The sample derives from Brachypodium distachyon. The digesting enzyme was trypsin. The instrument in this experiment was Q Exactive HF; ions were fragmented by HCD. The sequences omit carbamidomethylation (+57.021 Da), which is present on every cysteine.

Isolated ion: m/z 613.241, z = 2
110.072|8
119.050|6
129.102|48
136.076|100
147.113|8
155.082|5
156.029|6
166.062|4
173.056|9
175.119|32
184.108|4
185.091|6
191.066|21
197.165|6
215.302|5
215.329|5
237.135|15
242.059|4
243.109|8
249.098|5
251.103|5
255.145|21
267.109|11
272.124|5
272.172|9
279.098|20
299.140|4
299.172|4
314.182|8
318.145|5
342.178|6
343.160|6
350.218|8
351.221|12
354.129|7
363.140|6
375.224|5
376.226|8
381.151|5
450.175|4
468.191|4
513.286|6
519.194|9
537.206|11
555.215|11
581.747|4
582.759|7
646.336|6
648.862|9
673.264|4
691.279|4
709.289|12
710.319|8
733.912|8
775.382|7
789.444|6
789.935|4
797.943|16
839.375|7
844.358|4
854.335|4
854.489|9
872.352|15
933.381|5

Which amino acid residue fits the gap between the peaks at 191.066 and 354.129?
Between the peaks lies a gap of 163.063, matching tyrosine (Y), for which the residue mass is 163.063.

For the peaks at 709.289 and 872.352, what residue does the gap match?
Measured gap 163.063 versus residue mass 163.063: a match to tyrosine (Y).

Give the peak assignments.
- 191.066: y_2 +DG
- 354.129: y_3 +Y
- 267.109: b_2 +EH
- 381.151: b_3 +N
- 555.215: b_5 +SS
- 709.289: b_7 +PG
- 872.352: b_8 +Y
- 173.056: y_2-H2O
- 249.098: b_2-H2O
- 363.140: b_3-H2O
- 450.175: b_4-H2O
- 537.206: b_5-H2O
- 691.279: b_7-H2O
- 854.335: b_8-H2O
- 844.358: a_8
- 272.124: SSP internal
- 318.145: PGY internal
- 110.072: imm. H
- 136.076: imm. Y

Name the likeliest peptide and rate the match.
EHNSSPGYYDG, secure, 99%

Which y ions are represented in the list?
y2 and y3.

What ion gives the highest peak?
Peak m/z 136.076 -> imm. Y: the immonium ion of tyrosine.

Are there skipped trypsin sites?
There are none.